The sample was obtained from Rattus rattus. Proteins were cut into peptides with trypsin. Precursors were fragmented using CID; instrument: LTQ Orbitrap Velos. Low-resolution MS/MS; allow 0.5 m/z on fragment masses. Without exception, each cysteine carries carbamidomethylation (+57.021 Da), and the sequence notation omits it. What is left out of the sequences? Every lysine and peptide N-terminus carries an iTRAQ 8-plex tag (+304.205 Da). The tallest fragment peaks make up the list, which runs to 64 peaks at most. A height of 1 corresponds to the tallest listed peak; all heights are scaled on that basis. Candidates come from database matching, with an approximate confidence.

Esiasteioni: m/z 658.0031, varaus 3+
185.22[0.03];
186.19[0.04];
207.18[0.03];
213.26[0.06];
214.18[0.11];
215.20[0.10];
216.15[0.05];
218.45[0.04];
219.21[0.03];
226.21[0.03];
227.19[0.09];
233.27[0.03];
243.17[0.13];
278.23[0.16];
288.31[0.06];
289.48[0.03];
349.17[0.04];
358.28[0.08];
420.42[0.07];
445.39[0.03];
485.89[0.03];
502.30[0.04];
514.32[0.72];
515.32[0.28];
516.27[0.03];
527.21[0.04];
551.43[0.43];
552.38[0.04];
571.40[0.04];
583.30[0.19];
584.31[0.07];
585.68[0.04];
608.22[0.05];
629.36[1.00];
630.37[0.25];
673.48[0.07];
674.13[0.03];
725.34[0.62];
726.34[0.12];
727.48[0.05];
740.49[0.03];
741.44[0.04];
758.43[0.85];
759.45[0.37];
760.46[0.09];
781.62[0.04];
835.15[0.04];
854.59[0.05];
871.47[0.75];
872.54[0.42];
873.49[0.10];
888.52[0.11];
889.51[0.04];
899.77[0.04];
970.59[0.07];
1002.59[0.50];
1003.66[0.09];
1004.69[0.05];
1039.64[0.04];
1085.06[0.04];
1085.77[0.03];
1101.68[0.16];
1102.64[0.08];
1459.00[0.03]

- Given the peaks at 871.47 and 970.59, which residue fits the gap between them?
  It works out to 99.12, which fits valine (V) (residue mass 99.07).

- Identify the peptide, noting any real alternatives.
  DYAAYNVLEDPELR (confidence 0.99)

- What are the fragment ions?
  288.31 y2 | 514.32 y4 | 629.36 y5 | 758.43 y6 | 871.47 y7 | 970.59 y8 | 485.89 y8²⁺ | 583.30 b2 | 725.34 b4 | 888.52 b5 | 1002.59 b6 | 1101.68 b7 | 551.43 b7²⁺ | 740.49 y6-H2O | 741.44 y6-NH3 | 515.32 y4 iso1 | 584.31 b2 iso1 | 630.37 y5 iso1 | 726.34 b4 iso1 | 759.45 y6 iso1 | 872.54 y7 iso1 | 889.51 b5 iso1 | 1003.66 b6 iso1 | 1102.64 b7 iso1

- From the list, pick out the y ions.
  y2, y4, y5, y6, y7 and y8.

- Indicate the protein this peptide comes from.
  Glutaredoxin-related protein 5, mitochondrial (Glrx5, D4ADD7, Rattus norvegicus), residues 142 to 155.

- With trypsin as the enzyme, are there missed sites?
  Zero.